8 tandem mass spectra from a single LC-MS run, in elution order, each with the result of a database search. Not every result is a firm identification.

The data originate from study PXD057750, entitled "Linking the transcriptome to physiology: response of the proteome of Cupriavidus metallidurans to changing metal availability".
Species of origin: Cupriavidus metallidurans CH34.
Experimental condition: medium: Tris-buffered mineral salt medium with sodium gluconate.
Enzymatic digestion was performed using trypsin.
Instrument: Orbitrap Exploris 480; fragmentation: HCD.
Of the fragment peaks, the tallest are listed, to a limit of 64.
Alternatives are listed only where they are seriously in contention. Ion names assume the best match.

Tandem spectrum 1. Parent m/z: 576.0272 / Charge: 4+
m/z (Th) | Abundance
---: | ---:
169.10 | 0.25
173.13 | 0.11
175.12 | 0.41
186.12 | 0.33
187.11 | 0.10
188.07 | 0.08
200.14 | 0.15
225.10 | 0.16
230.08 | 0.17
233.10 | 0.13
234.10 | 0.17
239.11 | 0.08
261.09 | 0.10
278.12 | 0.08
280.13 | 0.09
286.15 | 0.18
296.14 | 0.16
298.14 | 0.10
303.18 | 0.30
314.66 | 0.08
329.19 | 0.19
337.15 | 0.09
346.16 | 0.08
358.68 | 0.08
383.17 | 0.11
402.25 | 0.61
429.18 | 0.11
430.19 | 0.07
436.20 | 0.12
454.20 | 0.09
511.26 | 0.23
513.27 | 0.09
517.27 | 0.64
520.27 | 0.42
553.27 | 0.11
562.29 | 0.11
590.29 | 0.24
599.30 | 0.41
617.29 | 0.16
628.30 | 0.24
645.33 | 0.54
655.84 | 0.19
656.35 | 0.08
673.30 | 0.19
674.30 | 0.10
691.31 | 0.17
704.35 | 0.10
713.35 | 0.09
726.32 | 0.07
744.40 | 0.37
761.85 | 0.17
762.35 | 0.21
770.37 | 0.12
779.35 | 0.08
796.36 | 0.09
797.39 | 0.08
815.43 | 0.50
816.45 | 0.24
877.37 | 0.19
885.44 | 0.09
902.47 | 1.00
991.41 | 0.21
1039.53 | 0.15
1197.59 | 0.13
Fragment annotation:
175.12 → y_1
225.10 → internal-HS
230.08 → internal-DN
233.10 → a_2
239.11 → internal-TH
261.09 → b_2
278.12 → internal-GTH-H2O
286.15 → y_2-NH3
296.14 → internal-GTH
303.18 → y_2
314.66 → y_5-NH3 2+
337.15 → b_6-H2O 2+
346.16 → b_6 2+
383.17 → internal-GTHS
402.25 → y_3
429.18 → b_3-NH3
511.26 → y_9-H2O 2+
517.27 → y_4
520.27 → y_9 2+
590.29 → y_17 3+
599.30 → y_11 2+
628.30 → y_5-NH3
645.33 → y_5
655.84 → y_12 2+
673.30 → b_6-H2O
691.31 → b_6
704.35 → y_13-NH3 2+
744.40 → y_6
761.85 → y_14-NH3 2+
762.35 → b_7
770.37 → y_14 2+
779.35 → b_15 2+
797.39 → y_15-NH3 2+
815.43 → y_7
877.37 → b_8
885.44 → y_8-NH3
902.47 → y_8
991.41 → b_9
1039.53 → y_9
1197.59 → y_11
Shortlist: {"MEK(cam)SGTADNIGTHSAVQDVQR": "65%"}

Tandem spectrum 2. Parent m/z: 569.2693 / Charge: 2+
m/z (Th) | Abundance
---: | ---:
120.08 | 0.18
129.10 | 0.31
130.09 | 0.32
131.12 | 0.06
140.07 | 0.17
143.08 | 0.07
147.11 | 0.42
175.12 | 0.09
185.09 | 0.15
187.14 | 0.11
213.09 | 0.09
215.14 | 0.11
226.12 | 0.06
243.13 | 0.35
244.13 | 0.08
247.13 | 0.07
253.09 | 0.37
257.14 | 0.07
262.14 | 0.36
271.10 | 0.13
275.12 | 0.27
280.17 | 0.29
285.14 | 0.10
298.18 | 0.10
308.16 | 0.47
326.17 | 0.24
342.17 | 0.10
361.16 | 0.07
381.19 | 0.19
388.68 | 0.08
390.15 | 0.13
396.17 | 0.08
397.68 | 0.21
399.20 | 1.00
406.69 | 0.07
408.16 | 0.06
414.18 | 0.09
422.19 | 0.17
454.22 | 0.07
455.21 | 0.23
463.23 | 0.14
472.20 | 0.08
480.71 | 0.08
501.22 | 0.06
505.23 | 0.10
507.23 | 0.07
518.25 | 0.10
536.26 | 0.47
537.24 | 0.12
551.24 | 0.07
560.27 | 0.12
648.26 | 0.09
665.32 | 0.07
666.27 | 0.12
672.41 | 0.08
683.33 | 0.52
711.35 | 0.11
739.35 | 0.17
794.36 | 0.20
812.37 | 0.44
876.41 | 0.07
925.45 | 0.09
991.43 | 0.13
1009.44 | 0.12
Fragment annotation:
120.08 → Imm-F
129.10 → y_1-H2O
130.09 → y_1-NH3
147.11 → y_1
185.09 → a_2
187.14 → internal-TL-CO
213.09 → b_2
215.14 → internal-TL
243.13 → internal-LE
244.13 → y_2-H2O
247.13 → internal-HH-CO
253.09 → internal-HD
257.14 → internal-FH-CO
262.14 → y_2
275.12 → internal-HH
285.14 → internal-FH
298.18 → a_3
308.16 → b_3-H2O
326.17 → b_3
342.17 → y_5 2+
381.19 → y_3-H2O
390.15 → internal-HHD
397.68 → y_6-H2O 2+
399.20 → y_3
406.69 → y_6 2+
414.18 → internal-EFH
422.19 → internal-FHH
455.21 → b_4
463.23 → y_7 2+
518.25 → y_4-H2O
536.26 → y_4
560.27 → precursor-H2O 2+
665.32 → y_5-H2O
683.33 → y_5
711.35 → a_6
739.35 → b_6
794.36 → y_6-H2O
812.37 → y_6
925.45 → y_7
991.43 → b_8
Shortlist: {"(pyro)-ETLEFHHDK": "75%"}

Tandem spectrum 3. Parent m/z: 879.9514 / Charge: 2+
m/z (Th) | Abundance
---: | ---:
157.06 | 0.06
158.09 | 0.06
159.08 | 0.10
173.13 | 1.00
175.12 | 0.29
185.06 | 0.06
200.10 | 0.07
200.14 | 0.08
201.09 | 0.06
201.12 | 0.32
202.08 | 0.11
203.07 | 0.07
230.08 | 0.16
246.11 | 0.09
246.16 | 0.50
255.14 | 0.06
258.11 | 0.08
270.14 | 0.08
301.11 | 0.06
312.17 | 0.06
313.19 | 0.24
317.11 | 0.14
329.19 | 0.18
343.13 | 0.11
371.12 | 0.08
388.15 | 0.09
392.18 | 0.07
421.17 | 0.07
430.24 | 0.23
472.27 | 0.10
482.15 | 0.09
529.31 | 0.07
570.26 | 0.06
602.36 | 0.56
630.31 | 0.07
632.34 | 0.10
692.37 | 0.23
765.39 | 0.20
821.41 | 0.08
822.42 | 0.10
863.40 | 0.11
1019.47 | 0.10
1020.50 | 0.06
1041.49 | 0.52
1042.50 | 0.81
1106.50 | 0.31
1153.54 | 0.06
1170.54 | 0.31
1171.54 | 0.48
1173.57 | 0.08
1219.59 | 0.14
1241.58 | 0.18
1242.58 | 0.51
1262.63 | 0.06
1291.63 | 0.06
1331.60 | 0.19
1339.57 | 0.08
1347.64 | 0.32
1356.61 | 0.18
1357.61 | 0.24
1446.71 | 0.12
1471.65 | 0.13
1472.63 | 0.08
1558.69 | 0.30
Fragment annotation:
158.09 → y_1-NH3
175.12 → y_1
313.19 → b_3
632.34 → y_6
1019.47 → y_10
1106.50 → y_11
1219.59 → y_12
1347.64 → y_14
1446.71 → y_15
Shortlist: {"IAQVGAISANSDASIGER": "90%"}

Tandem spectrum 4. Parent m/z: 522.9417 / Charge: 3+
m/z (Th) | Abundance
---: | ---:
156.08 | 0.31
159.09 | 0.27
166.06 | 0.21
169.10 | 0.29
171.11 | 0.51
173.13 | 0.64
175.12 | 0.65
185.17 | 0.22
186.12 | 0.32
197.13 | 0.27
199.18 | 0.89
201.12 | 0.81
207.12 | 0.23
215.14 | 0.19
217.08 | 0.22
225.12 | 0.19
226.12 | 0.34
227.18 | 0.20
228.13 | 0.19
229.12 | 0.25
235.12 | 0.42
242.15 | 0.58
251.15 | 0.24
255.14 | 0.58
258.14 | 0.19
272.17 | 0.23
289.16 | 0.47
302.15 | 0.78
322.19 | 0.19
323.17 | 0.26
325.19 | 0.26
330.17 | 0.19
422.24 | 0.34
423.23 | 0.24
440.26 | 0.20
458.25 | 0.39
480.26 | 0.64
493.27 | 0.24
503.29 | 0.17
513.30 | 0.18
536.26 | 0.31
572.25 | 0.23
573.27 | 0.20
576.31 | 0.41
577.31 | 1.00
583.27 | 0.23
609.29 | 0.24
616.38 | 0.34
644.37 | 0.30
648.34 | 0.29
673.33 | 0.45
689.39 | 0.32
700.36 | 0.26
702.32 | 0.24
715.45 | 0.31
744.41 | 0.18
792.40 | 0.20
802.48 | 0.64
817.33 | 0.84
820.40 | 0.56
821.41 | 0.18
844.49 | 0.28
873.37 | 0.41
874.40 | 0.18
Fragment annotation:
156.08 → y_1
255.14 → y_2
289.16 → y_5 2+
480.26 → y_4
513.30 → b_5
577.31 → y_5
648.34 → y_6
673.33 → b_6
792.40 → a_7
820.40 → b_7
Shortlist: {"KLVGDC(cam)FVAPPQVH": "99%"}

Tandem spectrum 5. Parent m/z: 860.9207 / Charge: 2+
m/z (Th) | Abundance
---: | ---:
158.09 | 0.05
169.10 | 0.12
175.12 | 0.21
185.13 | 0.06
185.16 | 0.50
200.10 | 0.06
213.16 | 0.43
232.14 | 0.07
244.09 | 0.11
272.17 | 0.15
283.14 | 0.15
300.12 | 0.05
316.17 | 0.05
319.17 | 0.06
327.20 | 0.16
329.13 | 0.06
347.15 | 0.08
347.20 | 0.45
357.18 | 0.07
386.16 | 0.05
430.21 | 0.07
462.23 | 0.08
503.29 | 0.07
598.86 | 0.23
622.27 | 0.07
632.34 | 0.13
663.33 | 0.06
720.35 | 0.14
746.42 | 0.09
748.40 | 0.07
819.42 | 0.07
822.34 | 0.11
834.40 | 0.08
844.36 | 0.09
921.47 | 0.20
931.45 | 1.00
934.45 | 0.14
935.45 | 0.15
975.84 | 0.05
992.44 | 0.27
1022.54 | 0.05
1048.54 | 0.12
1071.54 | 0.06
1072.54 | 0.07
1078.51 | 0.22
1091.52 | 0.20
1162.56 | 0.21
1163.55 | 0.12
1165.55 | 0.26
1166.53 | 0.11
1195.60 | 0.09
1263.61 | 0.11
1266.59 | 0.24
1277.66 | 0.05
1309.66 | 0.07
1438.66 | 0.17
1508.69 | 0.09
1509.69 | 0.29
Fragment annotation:
158.09 → y_1-NH3
175.12 → y_1
185.16 → a_2
213.16 → b_2
327.20 → b_3
347.20 → y_3
462.23 → y_4
622.27 → y_5
822.34 → y_7
992.44 → y_9
1091.52 → y_10
1162.56 → y_11
1263.61 → y_12
1508.69 → y_14
Shortlist: {"IVNMTAVAVAEC(cam)N(deam)ATR": "99%"}

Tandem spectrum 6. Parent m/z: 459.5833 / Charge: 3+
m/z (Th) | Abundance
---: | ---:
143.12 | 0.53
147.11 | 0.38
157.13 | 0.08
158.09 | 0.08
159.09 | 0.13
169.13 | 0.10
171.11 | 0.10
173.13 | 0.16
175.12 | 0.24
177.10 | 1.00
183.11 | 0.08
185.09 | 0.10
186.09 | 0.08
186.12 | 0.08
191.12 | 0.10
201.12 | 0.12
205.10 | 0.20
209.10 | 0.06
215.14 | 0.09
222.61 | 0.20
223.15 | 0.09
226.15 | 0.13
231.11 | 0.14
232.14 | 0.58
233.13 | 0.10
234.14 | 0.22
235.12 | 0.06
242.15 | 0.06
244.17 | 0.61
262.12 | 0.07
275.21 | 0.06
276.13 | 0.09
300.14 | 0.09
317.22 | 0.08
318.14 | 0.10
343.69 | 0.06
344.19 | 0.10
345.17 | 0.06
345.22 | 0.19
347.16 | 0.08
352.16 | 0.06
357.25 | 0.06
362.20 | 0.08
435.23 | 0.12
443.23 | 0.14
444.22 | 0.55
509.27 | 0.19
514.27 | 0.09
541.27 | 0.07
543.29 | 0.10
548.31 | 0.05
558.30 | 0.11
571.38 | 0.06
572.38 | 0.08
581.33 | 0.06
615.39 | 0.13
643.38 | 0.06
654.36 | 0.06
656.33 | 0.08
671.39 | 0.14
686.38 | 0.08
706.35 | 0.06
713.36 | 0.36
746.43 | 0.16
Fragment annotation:
158.09 → y_1-NH3
175.12 → y_1
222.61 → y_4 2+
232.14 → y_2
300.14 → b_2-NH3
347.16 → y_3
444.22 → y_4
541.27 → b_4-NH3
543.29 → y_5
558.30 → b_4
654.36 → b_5-NH3
671.39 → b_5
706.35 → y_6
Shortlist: {"MK(cam)LQLYVPDGR": "50%", "(cam)-MKLQLYVPDGR": "20%"}

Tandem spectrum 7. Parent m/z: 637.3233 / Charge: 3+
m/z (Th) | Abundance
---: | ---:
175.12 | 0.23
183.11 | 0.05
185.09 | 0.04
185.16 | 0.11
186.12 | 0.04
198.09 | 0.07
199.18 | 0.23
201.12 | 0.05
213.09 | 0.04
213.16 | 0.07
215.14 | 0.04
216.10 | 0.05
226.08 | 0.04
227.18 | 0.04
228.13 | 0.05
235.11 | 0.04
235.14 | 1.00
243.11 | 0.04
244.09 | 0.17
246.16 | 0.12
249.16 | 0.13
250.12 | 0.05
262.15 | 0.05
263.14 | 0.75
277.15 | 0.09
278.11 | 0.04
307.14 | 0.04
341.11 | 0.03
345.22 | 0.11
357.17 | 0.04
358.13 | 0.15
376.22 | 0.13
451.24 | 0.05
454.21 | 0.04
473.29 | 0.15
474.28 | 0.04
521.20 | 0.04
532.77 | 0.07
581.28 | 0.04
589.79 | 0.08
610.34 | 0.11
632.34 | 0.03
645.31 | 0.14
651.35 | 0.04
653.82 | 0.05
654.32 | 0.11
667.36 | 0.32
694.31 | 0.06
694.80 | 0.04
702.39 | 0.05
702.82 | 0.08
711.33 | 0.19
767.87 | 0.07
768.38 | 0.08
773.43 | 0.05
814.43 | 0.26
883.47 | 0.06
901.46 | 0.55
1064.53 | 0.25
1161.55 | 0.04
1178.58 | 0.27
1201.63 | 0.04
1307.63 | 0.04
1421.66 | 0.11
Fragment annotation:
175.12 → y_1
199.18 → internal-LI-CO
216.10 → internal-N(deam)Q-CO
227.18 → internal-LI
228.13 → internal-QV
235.14 → a_2
243.11 → internal-QN
244.09 → internal-N(deam)Q
246.16 → y_2
249.16 → internal-YL-CO
250.12 → internal-NY-CO
263.14 → b_2
277.15 → internal-YL
278.11 → internal-NY
345.22 → y_3
358.13 → internal-N(deam)QN
376.22 → b_3
451.24 → y_8 2+
473.29 → y_4
521.20 → internal-N(deam)QNY
532.77 → y_9 2+
581.28 → y_10-NH3 2+
589.79 → y_10 2+
610.34 → y_5
645.31 → y_11-NH3 2+
653.82 → y_11 2+
667.36 → y_6
702.82 → y_12-NH3 2+
711.33 → y_12 2+
767.87 → y_13 2+
768.38 → y_13 2+ isotope
814.43 → y_7
901.46 → y_8
1064.53 → y_9
1161.55 → y_10-NH3
1178.58 → y_10
1421.66 → y_12
Shortlist: {"VYLIN(deam)QNYSFGHQVAR": "85%", "VYLINQ(deam)NYSFGHQVAR": "10%"}

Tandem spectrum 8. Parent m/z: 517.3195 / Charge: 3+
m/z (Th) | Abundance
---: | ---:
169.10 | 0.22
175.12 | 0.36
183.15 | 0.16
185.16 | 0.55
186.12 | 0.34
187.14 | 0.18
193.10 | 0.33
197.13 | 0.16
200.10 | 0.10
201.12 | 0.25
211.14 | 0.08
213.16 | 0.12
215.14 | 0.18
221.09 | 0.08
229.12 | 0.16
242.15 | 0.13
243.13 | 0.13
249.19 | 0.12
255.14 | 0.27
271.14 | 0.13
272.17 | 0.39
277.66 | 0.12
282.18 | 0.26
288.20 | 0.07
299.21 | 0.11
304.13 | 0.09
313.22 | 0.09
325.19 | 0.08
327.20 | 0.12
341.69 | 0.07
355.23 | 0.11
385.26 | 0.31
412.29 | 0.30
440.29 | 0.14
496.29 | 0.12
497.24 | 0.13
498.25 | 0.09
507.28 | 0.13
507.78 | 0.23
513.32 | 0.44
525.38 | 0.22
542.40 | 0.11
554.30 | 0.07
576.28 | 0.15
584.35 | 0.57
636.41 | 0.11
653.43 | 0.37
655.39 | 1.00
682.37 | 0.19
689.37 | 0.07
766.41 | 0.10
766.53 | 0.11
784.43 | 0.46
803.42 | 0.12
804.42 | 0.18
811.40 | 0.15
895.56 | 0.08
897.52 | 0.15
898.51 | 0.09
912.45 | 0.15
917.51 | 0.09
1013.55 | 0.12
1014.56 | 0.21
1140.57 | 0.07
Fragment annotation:
175.12 → y_1
183.15 → internal-LP-CO
200.10 → internal-AQ
211.14 → internal-LP
215.14 → internal-LE-CO
242.15 → internal-IQ
243.13 → internal-LE
255.14 → y_2-NH3
271.14 → internal-AAQ
272.17 → y_2
282.18 → b_2-NH3
299.21 → b_2
355.23 → internal-LIQ
385.26 → y_3
412.29 → b_3
496.29 → y_4-NH3
513.32 → y_4
525.38 → b_4
584.35 → y_5
636.41 → b_5-NH3
653.43 → b_5
655.39 → y_6
784.43 → y_7
895.56 → b_7
897.52 → y_8
Shortlist: {"(cam)-LKLIQLEAAQLPR": "45%", "LK(cam)LIQLEAAQLPR": "25%"}